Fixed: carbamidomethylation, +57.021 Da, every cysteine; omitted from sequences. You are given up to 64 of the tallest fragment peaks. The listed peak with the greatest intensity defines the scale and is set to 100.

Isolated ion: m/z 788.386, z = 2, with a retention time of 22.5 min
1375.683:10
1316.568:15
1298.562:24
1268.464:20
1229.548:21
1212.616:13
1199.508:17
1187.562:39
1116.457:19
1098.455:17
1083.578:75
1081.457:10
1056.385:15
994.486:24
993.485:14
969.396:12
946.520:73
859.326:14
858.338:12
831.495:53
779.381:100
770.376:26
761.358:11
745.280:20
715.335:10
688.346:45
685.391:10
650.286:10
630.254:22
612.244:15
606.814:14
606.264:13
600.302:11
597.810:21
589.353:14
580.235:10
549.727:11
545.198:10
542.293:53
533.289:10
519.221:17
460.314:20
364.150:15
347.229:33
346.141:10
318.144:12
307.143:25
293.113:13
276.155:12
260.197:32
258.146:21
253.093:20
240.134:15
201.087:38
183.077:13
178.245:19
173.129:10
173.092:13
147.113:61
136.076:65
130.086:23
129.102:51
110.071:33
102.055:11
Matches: {"EAYEHDGGKELSLK": "high"}
Modified residues: none
Chemical formula: C68H106N18O25
Calculated monoisotopic mass: 1574.7577 Da
Bond coverage: 11 of 13
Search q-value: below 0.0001
Neutral mass: 1574.757 Da
Order taken from the database: E1-A2
Marked peaks:
a1: 102.055
imm(H): 110.071
y1-H2O: 129.102
y1-NH3: 130.086
imm(Y): 136.076
y1: 147.113
a2: 173.092
b2-H2O: 183.077
b2: 201.087
internal-KE-H2O: 240.134
internal-HD: 253.093
internal-KE: 258.146
y2: 260.197
internal-YE: 293.113
b3-H2O: 346.141
y3: 347.229
b3: 364.150
y4: 460.314
y10-H2O^2: 533.289
y10^2: 542.293
internal-YEHD: 545.198
b10-H2O^2: 549.727
y5: 589.353
y11-H2O^2: 597.810
b11-H2O^2: 606.264
y11^2: 606.814
b5-H2O: 612.244
b5: 630.254
y12^2: 688.346
b13^2: 715.335
b6: 745.280
p-H2O^2: 779.381
y8: 831.495
b8: 859.326
y9: 946.520
b9-H2O: 969.396
y10: 1083.578
b10-H2O: 1098.455
b10: 1116.457
y11: 1212.616
b11: 1229.548
b12-H2O: 1298.562
b12: 1316.568
y12: 1375.683

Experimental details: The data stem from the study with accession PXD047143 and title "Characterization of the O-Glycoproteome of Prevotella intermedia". The sample was prepared from Prevotella intermedia ATCC 25611 = DSM 20706. The sample: strain: ATCC 25611. Digestion was done with trypsin. Run on Orbitrap Fusion Lumos.